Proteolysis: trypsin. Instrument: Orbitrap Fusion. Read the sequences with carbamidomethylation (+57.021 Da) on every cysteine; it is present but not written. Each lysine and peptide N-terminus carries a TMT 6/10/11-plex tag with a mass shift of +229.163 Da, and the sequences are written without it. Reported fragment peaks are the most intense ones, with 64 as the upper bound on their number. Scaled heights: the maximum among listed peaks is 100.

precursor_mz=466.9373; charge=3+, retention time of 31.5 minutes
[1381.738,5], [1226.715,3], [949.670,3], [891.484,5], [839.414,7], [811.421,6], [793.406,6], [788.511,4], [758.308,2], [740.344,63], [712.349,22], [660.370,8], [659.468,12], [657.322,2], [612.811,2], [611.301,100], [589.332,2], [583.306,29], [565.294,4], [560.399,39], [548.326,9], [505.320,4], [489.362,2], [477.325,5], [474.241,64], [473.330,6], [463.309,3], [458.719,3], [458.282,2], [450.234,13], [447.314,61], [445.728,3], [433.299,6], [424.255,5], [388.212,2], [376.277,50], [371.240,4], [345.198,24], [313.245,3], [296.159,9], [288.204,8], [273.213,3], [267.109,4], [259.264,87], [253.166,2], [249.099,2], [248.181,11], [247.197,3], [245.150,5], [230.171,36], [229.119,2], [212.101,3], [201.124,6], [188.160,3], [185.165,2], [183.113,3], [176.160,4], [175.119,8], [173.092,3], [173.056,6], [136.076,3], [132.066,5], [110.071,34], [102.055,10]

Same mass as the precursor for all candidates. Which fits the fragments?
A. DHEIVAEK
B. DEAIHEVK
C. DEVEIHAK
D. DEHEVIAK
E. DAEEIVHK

DEHEVIAK, choice D.

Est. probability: 0.99
Peak assignments: {"102.06": "imm. E", "110.07": "imm. H", "201.12": "int(EV-CO)", "229.12": "int(EV)", "230.17": "whole tag", "249.10": "int(EH-H2O)", "267.11": "int(EH)", "345.20": "b1+", "376.28": "y1+", "447.31": "y2+", "474.24": "b2+", "560.40": "y3+", "583.31": "a3+", "611.30": "b3+", "659.47": "y4+", "712.35": "a4+", "740.34": "b4+", "788.51": "y5+", "811.42": "a5+", "839.41": "b5+"}